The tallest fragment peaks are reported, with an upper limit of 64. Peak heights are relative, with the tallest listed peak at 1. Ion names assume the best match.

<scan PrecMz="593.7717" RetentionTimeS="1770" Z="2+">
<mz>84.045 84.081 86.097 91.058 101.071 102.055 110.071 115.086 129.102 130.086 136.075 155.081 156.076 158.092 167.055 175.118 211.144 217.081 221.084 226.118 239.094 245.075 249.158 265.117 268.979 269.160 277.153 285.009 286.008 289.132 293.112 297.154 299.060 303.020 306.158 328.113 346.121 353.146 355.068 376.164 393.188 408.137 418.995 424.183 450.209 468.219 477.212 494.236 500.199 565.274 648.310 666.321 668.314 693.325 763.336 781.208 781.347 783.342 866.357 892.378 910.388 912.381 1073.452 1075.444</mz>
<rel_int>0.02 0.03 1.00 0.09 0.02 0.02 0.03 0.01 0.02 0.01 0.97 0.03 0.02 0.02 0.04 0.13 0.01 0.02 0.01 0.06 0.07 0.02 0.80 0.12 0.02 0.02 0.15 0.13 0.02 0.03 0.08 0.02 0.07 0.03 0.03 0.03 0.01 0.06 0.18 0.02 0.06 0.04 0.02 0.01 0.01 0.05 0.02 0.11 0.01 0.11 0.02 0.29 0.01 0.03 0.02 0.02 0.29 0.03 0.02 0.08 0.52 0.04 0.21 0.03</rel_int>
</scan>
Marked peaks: 84.045: imm. E-H2O | 86.097: imm. L/I | 102.055: imm. E | 136.075: imm. Y | 158.092: y1-NH3 | 175.118: y1 | 217.081: internal DT | 245.075: internal ED | 249.158: a2 | 265.117: internal YE-CO | 277.153: b2 | 289.132: y2-NH3 | 293.112: internal YE | 306.158: y2 | 328.113: internal EDT-H2O | 346.121: internal EDT | 376.164: y3-NH3 | 393.188: y3 | 408.137: internal YED | 477.212: y4-NH3 | 494.236: y4 | 565.274: y5 | 648.310: y6-H2O | 666.321: y6 | 763.336: y7-H2O | 781.347: y7 | 892.378: y8-H2O | 910.388: y8 | 1073.452: y9
Proposed peptide: IYEDTATSMR
Confidence: 99%
Other contenders: none
Calculated monoisotopic mass: 1185.5336 Da; Precursor mass error: -4.0 ppm; Share of listed intensity explained: 80%; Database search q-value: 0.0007; Measured neutral mass: 1185.529 Da; Cleavage: one end was not made by the enzyme

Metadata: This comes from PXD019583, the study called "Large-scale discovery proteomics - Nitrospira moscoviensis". The biological source of the sample is Nitrospira moscoviensis. Sample conditions: run type: fraction series; strain: M-1; genome: NZ_CP011801.1; material: cells; medium: NOB mineral salts medium with nitrite; setting: membrane bioreactor, steady state; extract: soluble protein fraction, high pH reversed-phase fractionated; fraction: high pH fraction 2. Cleaved with trypsin. Data were collected on Q Exactive.